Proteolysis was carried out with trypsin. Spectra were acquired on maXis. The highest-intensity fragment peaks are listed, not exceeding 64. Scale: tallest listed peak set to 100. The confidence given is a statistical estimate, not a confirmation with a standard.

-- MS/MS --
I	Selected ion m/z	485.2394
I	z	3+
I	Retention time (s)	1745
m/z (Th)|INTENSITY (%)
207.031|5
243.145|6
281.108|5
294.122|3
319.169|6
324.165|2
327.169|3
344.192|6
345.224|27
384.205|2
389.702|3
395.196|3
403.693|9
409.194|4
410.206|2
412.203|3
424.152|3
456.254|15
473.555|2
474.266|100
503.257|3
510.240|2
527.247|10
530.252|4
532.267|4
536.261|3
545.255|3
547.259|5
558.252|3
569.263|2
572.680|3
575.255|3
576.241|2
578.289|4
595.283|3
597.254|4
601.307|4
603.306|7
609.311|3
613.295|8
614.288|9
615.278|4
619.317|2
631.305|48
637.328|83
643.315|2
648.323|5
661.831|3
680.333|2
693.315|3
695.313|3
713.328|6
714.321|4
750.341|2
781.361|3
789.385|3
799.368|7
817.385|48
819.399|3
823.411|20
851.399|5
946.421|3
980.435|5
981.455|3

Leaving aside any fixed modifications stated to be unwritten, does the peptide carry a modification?
The answer is no.

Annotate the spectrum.
345.224 = y3, 474.266 = y4, 637.328 = y5, 319.169 = y5++, 823.411 = y6, 412.203 = y6++, 243.145 = b2, 344.192 = b3, 631.305 = b6, 817.385 = b7, 409.194 = b7++, 980.435 = b8, 456.254 = y4-H2O, 619.317 = y5-H2O, 403.693 = y6-NH3++, 327.169 = b3-NH3, 613.295 = b6-H2O, 799.368 = b7-H2O, 603.306 = a6, 789.385 = a7

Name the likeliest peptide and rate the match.
  NKTTGEWYEIGR (confidence 0.99)